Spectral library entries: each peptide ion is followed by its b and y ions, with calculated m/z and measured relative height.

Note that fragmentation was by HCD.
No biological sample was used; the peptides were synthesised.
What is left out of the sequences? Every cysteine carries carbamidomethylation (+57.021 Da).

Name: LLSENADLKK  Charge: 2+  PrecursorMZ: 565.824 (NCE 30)
1) 147.113  8% y1
2) 227.175  23% b2
3) 275.208  7% y2
4) 314.207  3% b3
5) 388.292  9% y3
6) 409.224  1% y7(2+)
7) 452.740  18% y8(2+)
8) 503.319  3% y4
9) 509.282  15% y9(2+)
10) 574.356  4% y5
11) 688.399  13% y6
12) 743.357  2% b7
13) 817.441  10% y7
14) 904.473  100% y8
15) 1017.557  12% y9

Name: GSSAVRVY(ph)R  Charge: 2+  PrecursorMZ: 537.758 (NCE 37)
1) 145.061  37% b2
2) 175.119  81% y1
3) 232.093  11% b3
4) 303.130  33% b4
5) 337.163  27% y4(2+)
6) 386.697  24% y5(2+)
7) 402.198  9% b5
8) 418.149  41% y2
9) 422.215  28% y6(2+)
10) 465.731  58% y7(2+)
11) 509.247  27% y8(2+)
12) 517.217  100% y3
13) 558.299  36% b6
14) 657.368  15% b7
15) 673.318  6% y4
16) 772.387  5% y5
17) 843.424  6% y6
18) 900.398  37% b8

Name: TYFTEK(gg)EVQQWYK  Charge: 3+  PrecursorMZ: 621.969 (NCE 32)
1) 147.113  49% y1
2) 265.118  100% b2
3) 310.176  77% y2
4) 412.187  11% b3
5) 496.255  66% y3
6) 611.814  29% y8(2+)
7) 624.314  47% y4
8) 676.336  13% y9(2+)
9) 726.859  35% y10(2+)
10) 752.373  81% y5
11) 800.394  43% y11(2+)
12) 851.441  77% y6
13) 980.484  94% y7
14) 1222.621  31% y8
15) 1351.664  15% y9
16) 1452.712  7% y10

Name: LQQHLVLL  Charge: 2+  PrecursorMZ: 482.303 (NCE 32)
1) 132.102  38% y1
2) 242.150  14% b2
3) 245.186  47% y2
4) 254.137  4% b4(2+)
5) 310.679  19% b5(2+)
6) 360.214  8% b6(2+)
7) 370.208  7% b3
8) 507.267  49% b4
9) 594.397  2% y5
10) 620.352  81% b5
11) 719.420  100% b6
12) 722.456  2% y6
13) 832.504  15% b7
14) 850.515  1% y7

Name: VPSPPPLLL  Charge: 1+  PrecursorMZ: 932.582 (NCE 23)
1) 381.213  2% b4
2) 478.266  2% b5
3) 552.376  13% y5
4) 649.428  100% y6
5) 688.403  6% b7
6) 736.460  26% y7
7) 801.487  22% b8
8) 833.513  5% y8

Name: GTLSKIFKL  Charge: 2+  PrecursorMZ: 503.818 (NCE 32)
1) 132.102  23% y1
2) 159.076  45% b2
3) 260.197  51% y2
4) 272.160  4% b3
5) 324.726  3% y5(2+)
6) 359.193  15% b4
7) 368.242  15% y6(2+)
8) 407.265  37% y3
9) 424.784  33% y7(2+)
10) 438.271  13% b8(2+)
11) 475.308  10% y8(2+)
12) 487.287  12% b5
13) 520.349  21% y4
14) 600.372  40% b6
15) 648.444  24% y5
16) 735.476  100% y6
17) 747.440  33% b7
18) 848.560  49% y7
19) 875.535  4% b8

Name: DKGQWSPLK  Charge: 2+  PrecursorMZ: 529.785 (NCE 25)
1) 147.113  22% y1
2) 244.129  26% b2
3) 260.197  3% y2
4) 301.151  3% b3
5) 357.250  21% y3
6) 400.190  3% b7(2+)
7) 429.209  8% b4
8) 444.282  18% y4
9) 472.272  45% y8(2+)
10) 615.289  8% b5
11) 630.361  21% y5
12) 702.321  11% b6
13) 758.420  9% y6
14) 799.373  1% b7
15) 815.441  100% y7
16) 912.457  18% b8

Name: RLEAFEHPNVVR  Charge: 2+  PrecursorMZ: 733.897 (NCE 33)
1) 175.119  100% y1
2) 270.192  9% b2
3) 274.187  6% y2
4) 373.256  7% y3
5) 399.235  31% b3
6) 442.225  12% b7(2+)
7) 470.272  14% b4
8) 487.299  4% y4
9) 490.751  4% b8(2+)
10) 499.264  4% y8(2+)
11) 534.783  5% y9(2+)
12) 547.773  66% b9(2+)
13) 584.352  44% y5
14) 597.307  53% b10(2+)
15) 599.304  5% y10(2+)
16) 617.341  4% b5
17) 646.841  33% b11(2+)
18) 655.846  14% y11(2+)
19) 721.410  91% y6
20) 746.383  84% b6
21) 850.453  12% y7
22) 883.442  64% b7
23) 997.521  21% y8
24) 1068.558  41% y9
25) 1094.538  5% b9
26) 1193.606  9% b10
27) 1197.601  19% y10
28) 1292.675  29% b11
29) 1310.685  33% y11

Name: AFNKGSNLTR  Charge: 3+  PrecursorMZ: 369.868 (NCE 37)
1) 175.119  59% y1
2) 219.113  6% b2
3) 276.167  34% y2
4) 388.225  6% y7(2+)
5) 389.251  17% y3
6) 503.294  13% y4
7) 590.326  27% y5
8) 647.347  100% y6
9) 775.442  13% y7
10) 889.485  2% y8

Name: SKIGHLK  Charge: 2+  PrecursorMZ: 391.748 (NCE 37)
1) 147.113  51% y1
2) 216.134  55% b2
3) 260.197  52% y2
4) 262.153  2% b5(2+)
5) 329.218  14% b3
6) 348.232  5% y6(2+)
7) 386.240  2% b4
8) 397.256  40% y3
9) 454.277  80% y4
10) 523.299  19% b5
11) 567.361  100% y5
12) 636.383  2% b6
13) 695.456  3% y6

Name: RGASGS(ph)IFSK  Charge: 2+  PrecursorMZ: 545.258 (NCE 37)
1) 147.113  60% y1
2) 234.145  100% y2
3) 285.167  2% b3
4) 372.199  3% b4
5) 381.213  23% y3
6) 429.220  9% b5
7) 494.297  3% y4
8) 596.219  2% b6
9) 856.371  3% b8

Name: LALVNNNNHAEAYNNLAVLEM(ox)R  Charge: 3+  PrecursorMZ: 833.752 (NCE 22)
1) 185.128  28% b2
2) 298.213  28% b3
3) 322.154  7% y2
4) 397.281  14% b4
5) 451.197  21% y3
6) 564.281  41% y4
7) 595.799  10% b11(2+)
8) 619.814  7% y10(2+)
9) 631.318  14% b12(2+)
10) 663.349  55% y5
11) 712.849  7% b13(2+)
12) 734.387  100% y6
13) 769.871  17% b14(2+)
14) 826.892  55% b15(2+)
15) 847.471  21% y7
16) 883.434  66% b16(2+)
17) 918.953  24% b17(2+)
18) 937.944  7% y16(2+)
19) 961.514  17% y8
20) 968.487  17% b18(2+)
21) 994.966  10% y17(2+)
22) 1025.029  7% b19(2+)
23) 1051.987  55% y18(2+)
24) 1075.556  14% y9
25) 1101.521  34% y19(2+)
26) 1158.063  21% y20(2+)
27) 1190.591  3% b11
28) 1238.620  7% y10
29) 1261.628  7% b12
30) 1424.692  3% b13

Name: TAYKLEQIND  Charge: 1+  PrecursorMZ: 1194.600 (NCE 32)
1) 173.092  20% b2
2) 248.088  7% y2
3) 336.155  44% b3
4) 361.172  5% y3
5) 464.250  32% b4
6) 577.334  100% b5
7) 706.377  70% b6
8) 834.436  42% b7
9) 859.452  17% y7
10) 947.520  21% b8
11) 1022.515  7% y8
12) 1061.563  6% b9

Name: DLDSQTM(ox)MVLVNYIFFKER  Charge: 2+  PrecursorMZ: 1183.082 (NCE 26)
1) 175.119  22% y1
2) 229.118  5% b2
3) 304.162  27% y2
4) 344.145  8% b3
5) 431.177  7% b4
6) 432.257  25% y3
7) 579.325  33% y4
8) 660.284  27% b6
9) 726.393  52% y5
10) 807.319  18% b7
11) 839.477  25% y6
12) 903.968  26% y14(2+)
13) 938.359  22% b8
14) 1002.541  32% y7
15) 1011.513  66% y16(2+)
16) 1037.428  36% b9
17) 1069.026  7% y17(2+)
18) 1116.584  82% y8
19) 1125.568  18% y18(2+)
20) 1215.652  64% y9
21) 1249.580  23% b11
22) 1328.736  100% y10
23) 1427.805  40% y11
24) 1558.845  23% y12